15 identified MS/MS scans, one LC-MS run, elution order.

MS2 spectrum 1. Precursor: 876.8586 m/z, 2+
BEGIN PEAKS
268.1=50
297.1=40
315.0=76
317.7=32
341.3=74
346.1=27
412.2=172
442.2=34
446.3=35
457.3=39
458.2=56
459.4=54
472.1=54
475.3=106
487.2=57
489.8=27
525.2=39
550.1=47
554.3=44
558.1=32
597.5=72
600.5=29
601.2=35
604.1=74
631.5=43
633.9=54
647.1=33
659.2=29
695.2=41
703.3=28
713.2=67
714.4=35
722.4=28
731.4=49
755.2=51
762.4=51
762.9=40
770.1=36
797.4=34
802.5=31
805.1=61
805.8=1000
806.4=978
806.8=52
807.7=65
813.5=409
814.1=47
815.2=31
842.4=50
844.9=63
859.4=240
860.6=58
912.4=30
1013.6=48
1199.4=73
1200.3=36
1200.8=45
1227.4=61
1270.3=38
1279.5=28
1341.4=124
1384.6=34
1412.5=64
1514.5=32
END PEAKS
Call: AAPPDDDDDGGEADAPPK [fairly confident]
Formula: C71H105N19O33
Interpreted peaks: {"y3": 341.3, "y4": 412.2, "b8": 797.4, "y16++": 805.8, "b9": 912.4, "b14": 1341.4, "b15": 1412.5}

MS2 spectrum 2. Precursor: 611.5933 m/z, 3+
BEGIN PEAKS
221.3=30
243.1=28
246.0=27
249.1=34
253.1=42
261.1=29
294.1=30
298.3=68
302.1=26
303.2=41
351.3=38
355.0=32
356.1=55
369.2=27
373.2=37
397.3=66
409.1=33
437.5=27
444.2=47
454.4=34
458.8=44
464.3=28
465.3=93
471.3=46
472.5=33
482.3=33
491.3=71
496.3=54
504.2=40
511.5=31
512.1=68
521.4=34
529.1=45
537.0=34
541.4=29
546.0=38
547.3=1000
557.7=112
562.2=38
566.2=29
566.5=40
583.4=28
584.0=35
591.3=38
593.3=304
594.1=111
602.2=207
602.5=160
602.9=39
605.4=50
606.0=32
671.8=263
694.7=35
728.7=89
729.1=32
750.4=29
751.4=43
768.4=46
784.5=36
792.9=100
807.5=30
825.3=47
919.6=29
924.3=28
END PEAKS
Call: FTQNPEGGDYGHHMSR [fairly confident]
Formula: C77H109N25O26S
Interpreted peaks: {"b2": 249.1, "b4": 491.3, "y12++": 671.8, "y13++": 728.7, "y14++": 792.9}

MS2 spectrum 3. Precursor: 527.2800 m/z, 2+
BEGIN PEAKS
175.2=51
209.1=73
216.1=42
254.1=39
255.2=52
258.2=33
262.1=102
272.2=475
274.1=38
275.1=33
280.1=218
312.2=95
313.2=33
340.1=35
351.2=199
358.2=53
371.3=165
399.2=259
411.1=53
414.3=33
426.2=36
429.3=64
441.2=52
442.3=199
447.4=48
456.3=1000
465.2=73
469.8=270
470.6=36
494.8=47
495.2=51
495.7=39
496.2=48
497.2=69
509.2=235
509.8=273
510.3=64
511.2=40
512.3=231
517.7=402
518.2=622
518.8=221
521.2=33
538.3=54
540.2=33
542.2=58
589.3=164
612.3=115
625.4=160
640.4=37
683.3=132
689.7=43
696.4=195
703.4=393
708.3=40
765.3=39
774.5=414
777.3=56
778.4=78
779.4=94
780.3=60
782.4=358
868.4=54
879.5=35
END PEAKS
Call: AAHANFAVPR [confident]
Formula: C47H72N16O12
Interpreted peaks: {"y1": 175.2, "y2-NH3": 255.2, "b3-H2O": 262.1, "y2": 272.2, "b3": 280.1, "b4": 351.2, "y3": 371.3, "y4": 442.3, "y8++": 456.3, "b5": 465.2, "parent-H2O++": 518.2, "y5": 589.3, "b6": 612.3, "b7": 683.3, "y6": 703.4, "b8-NH3": 765.3, "y7": 774.5, "b8": 782.4, "b9": 879.5}

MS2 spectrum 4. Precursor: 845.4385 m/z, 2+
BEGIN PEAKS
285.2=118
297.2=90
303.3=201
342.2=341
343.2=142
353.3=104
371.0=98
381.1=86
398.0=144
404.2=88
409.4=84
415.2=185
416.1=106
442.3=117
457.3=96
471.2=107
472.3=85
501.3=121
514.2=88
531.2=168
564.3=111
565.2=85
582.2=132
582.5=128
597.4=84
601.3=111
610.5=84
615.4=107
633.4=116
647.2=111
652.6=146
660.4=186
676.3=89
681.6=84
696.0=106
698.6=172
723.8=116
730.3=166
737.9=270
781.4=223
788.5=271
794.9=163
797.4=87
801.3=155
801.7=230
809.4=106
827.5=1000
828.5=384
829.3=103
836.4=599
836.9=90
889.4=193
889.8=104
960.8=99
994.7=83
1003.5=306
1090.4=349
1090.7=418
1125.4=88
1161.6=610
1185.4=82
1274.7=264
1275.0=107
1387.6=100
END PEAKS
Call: TNSLLASNTQEEVRK [confident]
Formula: C69H120N22O27
Interpreted peaks: {"y2-H2O or b3-H2O": 285.2, "y2 or b3": 303.3, "a5": 501.3, "y4-NH3": 514.2, "y4": 531.2, "b6-H2O": 582.2, "y5": 660.4, "y13++": 737.9, "y6": 788.5, "y14++": 794.9, "b8": 801.3, "parent-H2O++": 836.4, "y7": 889.4, "y8": 1003.5, "y9": 1090.7, "y10": 1161.6, "y11": 1274.7, "b13 or y12": 1387.6}

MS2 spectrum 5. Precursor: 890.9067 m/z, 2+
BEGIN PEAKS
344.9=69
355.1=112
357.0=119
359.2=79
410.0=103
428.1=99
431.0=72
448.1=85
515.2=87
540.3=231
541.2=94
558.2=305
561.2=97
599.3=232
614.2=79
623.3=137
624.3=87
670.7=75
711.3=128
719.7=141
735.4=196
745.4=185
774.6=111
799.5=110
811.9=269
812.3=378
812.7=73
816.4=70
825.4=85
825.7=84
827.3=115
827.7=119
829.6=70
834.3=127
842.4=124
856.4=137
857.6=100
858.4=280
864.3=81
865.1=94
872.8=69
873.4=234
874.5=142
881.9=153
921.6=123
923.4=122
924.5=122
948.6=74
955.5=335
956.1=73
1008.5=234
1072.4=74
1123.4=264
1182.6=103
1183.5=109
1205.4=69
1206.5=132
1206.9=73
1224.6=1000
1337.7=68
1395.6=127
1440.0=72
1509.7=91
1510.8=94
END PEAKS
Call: SAPSPEQEPMQPTEPR [fairly confident]
Formula: C74H117N21O28S
Interpreted peaks: {"y5": 599.3, "y12++": 719.7, "y14++": 812.3, "y7": 858.4, "parent-H2O++": 881.9, "b9": 923.4, "y8": 955.5, "b11": 1182.6, "b14": 1509.7, "b14 isotope": 1510.8}

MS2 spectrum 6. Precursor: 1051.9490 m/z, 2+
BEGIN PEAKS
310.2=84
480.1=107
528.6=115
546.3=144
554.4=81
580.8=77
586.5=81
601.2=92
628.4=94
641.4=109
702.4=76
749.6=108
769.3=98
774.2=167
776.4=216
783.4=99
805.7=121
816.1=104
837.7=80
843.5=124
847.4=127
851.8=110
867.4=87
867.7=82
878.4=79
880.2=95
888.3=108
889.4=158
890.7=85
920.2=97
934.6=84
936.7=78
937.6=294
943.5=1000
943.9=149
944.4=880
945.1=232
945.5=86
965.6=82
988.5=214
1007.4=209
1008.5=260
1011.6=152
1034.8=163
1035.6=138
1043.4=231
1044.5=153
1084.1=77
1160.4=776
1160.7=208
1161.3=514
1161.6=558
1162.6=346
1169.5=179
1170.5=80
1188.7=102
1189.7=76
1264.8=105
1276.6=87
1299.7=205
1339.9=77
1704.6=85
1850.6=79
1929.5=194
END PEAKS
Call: GQWNGREDPEEGSDEIER [fairly confident]
Formula: C85H127N27O36
Interpreted peaks: {"y4": 546.3, "y10++": 580.8, "y8": 934.6, "b8": 943.5, "y10": 1160.4, "b10": 1169.5, "b10 isotope": 1170.5}

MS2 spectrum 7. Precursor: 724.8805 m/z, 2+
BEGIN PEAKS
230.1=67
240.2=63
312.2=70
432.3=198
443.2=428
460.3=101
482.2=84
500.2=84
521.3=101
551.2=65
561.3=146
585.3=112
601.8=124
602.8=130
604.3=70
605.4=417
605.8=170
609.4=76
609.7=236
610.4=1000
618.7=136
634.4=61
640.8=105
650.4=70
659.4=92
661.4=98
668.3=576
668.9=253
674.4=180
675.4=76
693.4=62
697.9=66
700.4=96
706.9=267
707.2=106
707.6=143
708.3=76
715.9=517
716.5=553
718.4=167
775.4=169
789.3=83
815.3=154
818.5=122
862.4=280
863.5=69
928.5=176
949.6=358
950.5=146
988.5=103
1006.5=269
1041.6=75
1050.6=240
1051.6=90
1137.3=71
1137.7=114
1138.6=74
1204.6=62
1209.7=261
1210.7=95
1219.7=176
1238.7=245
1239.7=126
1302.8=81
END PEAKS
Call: LPTSTSSTLESVAR [confident]
Formula: C60H105N17O24
Interpreted peaks: {"b3": 312.2, "y4": 432.3, "b5-H2O": 482.2, "b5": 500.2, "y5": 561.3, "y13++": 668.3, "y6 or b7": 674.4, "parent-H2O++": 715.9, "b8 or y7": 775.4, "y8": 862.4, "y8 isotope": 863.5, "y9": 949.6, "y9 isotope": 950.5, "y10": 1050.6, "y10 isotope": 1051.6, "y11": 1137.7, "y11 isotope": 1138.6, "y12": 1238.7, "y12 isotope": 1239.7}

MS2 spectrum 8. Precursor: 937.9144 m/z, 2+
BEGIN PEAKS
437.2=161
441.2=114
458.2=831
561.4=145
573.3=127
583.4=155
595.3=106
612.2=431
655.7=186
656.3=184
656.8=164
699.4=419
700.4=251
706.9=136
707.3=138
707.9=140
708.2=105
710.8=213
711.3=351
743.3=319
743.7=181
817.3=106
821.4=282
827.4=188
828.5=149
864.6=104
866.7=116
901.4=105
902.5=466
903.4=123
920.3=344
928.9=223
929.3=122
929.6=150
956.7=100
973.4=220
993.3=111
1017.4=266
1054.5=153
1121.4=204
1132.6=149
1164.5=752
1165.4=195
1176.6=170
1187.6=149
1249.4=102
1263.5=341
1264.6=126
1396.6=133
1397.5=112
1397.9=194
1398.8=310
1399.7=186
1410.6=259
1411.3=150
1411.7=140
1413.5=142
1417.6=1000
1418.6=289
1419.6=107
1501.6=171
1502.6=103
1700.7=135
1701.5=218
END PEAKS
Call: AAGQHFVFDAEEDPADR [confident]
Formula: C81H115N23O29
Interpreted peaks: {"a5": 437.2, "y4-NH3": 441.2, "y4": 458.2, "y5": 573.3, "b6-NH3": 595.3, "b6": 612.2, "b7": 711.3, "y8": 902.5, "y8 isotope": 903.4, "parent-H2O++": 928.9, "b9": 973.4, "y9": 1017.4, "y10": 1164.5, "y10 isotope": 1165.4, "y11": 1263.5, "y11 isotope": 1264.6, "y12": 1410.6, "b13": 1417.6, "b13 isotope": 1418.6, "b16": 1700.7}

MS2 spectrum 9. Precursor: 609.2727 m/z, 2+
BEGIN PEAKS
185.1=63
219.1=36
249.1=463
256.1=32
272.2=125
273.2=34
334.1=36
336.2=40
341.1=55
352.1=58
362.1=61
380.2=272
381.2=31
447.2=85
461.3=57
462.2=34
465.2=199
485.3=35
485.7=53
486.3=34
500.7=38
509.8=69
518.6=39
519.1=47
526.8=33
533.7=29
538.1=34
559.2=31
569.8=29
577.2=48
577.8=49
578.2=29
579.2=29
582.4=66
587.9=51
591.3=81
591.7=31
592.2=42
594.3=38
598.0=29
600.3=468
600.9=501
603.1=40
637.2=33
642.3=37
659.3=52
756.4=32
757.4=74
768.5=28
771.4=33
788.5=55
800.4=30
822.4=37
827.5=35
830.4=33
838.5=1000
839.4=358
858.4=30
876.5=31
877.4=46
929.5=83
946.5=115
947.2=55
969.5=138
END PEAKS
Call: M(+15.99)TMPFFSNAR [confident]
Formula: C53H80N14O15S2
Interpreted peaks: {"b2": 249.1, "a3": 352.1, "b3-H2O": 362.1, "b3": 380.2, "b3 isotope": 381.2, "y4": 447.2, "y8++": 485.3, "y5": 594.3, "parent-H2O++": 600.3, "b6": 771.4, "y7": 838.5, "y7 isotope": 839.4, "b7": 858.4, "y8": 969.5}

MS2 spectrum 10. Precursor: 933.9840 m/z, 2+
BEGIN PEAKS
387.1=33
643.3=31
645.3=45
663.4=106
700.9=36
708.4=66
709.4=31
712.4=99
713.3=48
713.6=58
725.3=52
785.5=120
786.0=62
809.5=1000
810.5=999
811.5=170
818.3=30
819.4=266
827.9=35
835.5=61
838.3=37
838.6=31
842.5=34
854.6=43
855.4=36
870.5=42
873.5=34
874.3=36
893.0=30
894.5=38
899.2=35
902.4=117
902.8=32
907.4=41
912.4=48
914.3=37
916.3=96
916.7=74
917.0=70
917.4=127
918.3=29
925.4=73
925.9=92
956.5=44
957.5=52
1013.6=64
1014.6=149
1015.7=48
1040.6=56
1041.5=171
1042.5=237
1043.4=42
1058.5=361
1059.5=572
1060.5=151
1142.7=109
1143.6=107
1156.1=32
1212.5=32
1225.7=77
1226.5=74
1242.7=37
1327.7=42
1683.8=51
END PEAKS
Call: AIANQQVEGFPPPTELR [fairly confident]
Formula: C83H131N23O26
Interpreted peaks: {"b7-NH3": 708.4, "b7-NH3 isotope": 709.4, "y6": 712.4, "y6 isotope": 713.3, "b7": 725.3, "y7": 809.5, "b8": 854.6, "b9-NH3": 894.5, "parent-NH3++": 925.9, "y8": 956.5, "y9": 1013.6, "b10-H2O": 1040.6, "b10-NH3": 1041.5, "b10": 1058.5, "y10": 1142.7}

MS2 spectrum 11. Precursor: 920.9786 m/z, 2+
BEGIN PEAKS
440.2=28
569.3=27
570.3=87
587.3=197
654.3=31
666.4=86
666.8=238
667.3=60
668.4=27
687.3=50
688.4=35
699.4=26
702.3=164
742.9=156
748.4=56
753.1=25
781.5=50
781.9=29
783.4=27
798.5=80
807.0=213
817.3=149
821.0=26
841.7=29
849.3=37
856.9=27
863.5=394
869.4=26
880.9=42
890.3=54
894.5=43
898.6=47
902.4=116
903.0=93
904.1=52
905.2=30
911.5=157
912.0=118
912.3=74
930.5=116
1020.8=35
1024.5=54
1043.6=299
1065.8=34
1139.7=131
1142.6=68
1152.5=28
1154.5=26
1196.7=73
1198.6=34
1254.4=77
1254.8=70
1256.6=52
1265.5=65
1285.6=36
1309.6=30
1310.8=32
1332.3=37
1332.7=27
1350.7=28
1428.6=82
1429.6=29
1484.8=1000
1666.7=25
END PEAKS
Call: DLKPMNVLLDDQGQVR [confident]
Formula: C78H133N23O26S
Interpreted peaks: {"y5-H2O": 569.3, "y5-NH3 or b10++": 570.3, "y5": 587.3, "b6": 699.4, "y6": 702.3, "y13++": 742.9, "b7-NH3": 781.5, "b7": 798.5, "y14++": 807.0, "y7": 817.3, "y15++": 863.5, "b8-NH3": 894.5, "b8": 911.5, "parent-H2O++": 912.0, "y8": 930.5, "b9": 1024.5, "y9": 1043.6, "b10": 1139.7, "y10": 1142.6, "b11": 1254.8, "y11": 1256.6, "y13": 1484.8, "b15": 1666.7}

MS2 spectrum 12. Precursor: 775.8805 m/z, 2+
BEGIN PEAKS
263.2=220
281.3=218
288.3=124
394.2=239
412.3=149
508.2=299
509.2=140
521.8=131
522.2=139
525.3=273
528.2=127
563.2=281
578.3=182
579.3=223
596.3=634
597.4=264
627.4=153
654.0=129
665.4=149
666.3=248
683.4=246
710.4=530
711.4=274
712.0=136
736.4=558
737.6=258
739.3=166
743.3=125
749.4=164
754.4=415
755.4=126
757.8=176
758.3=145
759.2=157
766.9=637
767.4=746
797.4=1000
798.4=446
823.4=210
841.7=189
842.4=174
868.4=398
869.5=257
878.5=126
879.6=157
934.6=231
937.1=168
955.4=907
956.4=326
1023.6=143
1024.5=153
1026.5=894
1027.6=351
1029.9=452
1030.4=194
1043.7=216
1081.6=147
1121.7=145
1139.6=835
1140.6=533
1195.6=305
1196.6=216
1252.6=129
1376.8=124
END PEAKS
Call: NPSILASASFC(+57.02)DLR [confident]
Formula: C66H107N19O22S
Interpreted peaks: {"y2": 288.3, "b4-H2O": 394.2, "b4": 412.3, "b5-NH3": 508.2, "b5": 525.3, "y4": 563.2, "b6-H2O": 578.3, "b6-NH3": 579.3, "b6": 596.3, "b6 isotope": 597.4, "b7-H2O": 665.4, "b7-NH3": 666.3, "b7": 683.4, "y5": 710.4, "y5 isotope": 711.4, "b8-H2O": 736.4, "b8-H2O isotope": 737.6, "b8": 754.4, "b8 isotope": 755.4, "parent-H2O++": 766.9, "y6": 797.4, "y6 isotope": 798.4, "b9-H2O": 823.4, "y7": 868.4, "y7 isotope": 869.5, "y8": 955.4, "y8 isotope": 956.4, "y9": 1026.5, "y9 isotope": 1027.6, "y10": 1139.6, "y10 isotope": 1140.6, "y11": 1252.6, "b13": 1376.8}

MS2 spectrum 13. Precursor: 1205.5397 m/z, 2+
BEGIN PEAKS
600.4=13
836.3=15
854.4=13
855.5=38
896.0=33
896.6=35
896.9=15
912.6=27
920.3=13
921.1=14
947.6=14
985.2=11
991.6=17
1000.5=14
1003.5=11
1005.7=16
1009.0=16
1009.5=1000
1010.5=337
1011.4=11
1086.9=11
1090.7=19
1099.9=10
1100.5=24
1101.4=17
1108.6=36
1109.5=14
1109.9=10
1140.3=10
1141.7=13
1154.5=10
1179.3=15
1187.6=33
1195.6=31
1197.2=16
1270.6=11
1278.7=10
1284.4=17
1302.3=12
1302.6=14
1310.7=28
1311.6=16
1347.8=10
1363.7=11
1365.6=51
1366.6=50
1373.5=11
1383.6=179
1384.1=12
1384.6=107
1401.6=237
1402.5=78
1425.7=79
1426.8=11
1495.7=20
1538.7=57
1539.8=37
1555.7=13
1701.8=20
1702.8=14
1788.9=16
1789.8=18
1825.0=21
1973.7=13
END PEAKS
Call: GSAGGEYSYLDDSVPGPGTYVYR [confident]
Formula: C107H152N26O38
Interpreted peaks: {"y4": 600.4, "y7": 855.5, "y8": 912.6, "y9": 1009.5, "y9 isotope": 1010.5, "b11": 1100.5, "b11 isotope": 1101.4, "y10": 1108.6, "y10 isotope": 1109.5, "a12": 1187.6, "y11": 1195.6, "b13": 1302.6, "y12": 1310.7, "y12 isotope": 1311.6, "b14-H2O": 1383.6, "b14": 1401.6, "b14 isotope": 1402.5, "y13": 1425.7, "y13 isotope": 1426.8, "y14": 1538.7, "y14 isotope": 1539.8, "y15": 1701.8, "y15 isotope": 1702.8}

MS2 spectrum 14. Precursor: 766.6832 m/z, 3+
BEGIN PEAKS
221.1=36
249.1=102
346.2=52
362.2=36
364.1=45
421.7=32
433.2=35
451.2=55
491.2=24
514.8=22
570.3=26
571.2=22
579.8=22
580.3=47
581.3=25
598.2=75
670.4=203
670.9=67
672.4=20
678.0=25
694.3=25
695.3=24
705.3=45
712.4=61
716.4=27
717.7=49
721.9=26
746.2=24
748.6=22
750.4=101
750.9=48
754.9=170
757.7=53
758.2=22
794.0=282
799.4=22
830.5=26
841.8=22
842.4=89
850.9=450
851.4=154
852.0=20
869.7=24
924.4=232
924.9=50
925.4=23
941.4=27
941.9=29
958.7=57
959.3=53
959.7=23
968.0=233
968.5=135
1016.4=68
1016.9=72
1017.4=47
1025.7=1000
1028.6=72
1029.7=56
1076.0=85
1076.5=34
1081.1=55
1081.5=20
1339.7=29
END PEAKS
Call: FTDSFNSC(+57.02)PTLWHTIEASGK [confident]
Formula: C102H148N26O33S
Interpreted peaks: {"a2": 221.1, "b2": 249.1, "b3-H2O": 346.2, "y4": 362.2, "b3": 364.1, "y8++": 421.7, "b4-H2O": 433.2, "b4": 451.2, "y5": 491.2, "y9++": 514.8, "b5-H2O": 580.3, "b5": 598.2, "y12++": 670.4, "b6-H2O": 694.3, "y7": 705.3, "b6": 712.4, "y13++": 750.4, "y14++": 794.0, "b7": 799.4, "y8": 842.4, "y15++": 850.9, "y16++": 924.4, "b8-H2O": 941.4, "b8": 959.3, "y17++": 968.0, "y18++": 1025.7, "y9": 1028.6, "y9 isotope": 1029.7, "y19++": 1076.0, "y12": 1339.7}

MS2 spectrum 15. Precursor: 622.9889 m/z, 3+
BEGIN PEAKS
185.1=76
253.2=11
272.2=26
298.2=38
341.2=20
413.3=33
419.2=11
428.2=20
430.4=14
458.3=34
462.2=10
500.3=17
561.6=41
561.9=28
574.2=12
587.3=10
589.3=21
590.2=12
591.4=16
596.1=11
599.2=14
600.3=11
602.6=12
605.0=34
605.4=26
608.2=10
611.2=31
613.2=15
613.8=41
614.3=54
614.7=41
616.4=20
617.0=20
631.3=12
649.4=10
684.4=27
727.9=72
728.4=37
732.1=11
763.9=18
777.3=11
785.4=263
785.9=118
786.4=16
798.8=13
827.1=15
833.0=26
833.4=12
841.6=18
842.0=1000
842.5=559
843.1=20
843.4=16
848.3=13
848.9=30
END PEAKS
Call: AILDSMGLTYADALEKR [fairly confident]
Formula: C81H135N21O27S
Interpreted peaks: {"b2": 185.1, "b3": 298.2, "b4": 413.3, "y12++": 684.4, "y13++": 727.9, "y14++ or y7-NH3": 785.4, "y15-H2O++": 833.0, "y15++": 842.0}

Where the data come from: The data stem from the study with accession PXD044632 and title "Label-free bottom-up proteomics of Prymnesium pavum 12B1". The sample was taken from Prymnesium parvum. Lyophilized cells lysed in urea/SDS buffer, sonicated, reduced (DTT), alkylated (IAA), trypsin digested; nanoLC C18 (150 mm) 183-min gradient, Orbitrap Fusion positive mode, data-dependent HCD with ion-trap MS2. Experimental condition: strain: 12B1; material: lyophilized cell pellet; extract: tryptic peptides (urea/SDS lysate). The digest was prepared with trypsin. Acquisition: CID on Orbitrap Fusion. Fragment m/z values are accurate only to about 0.5.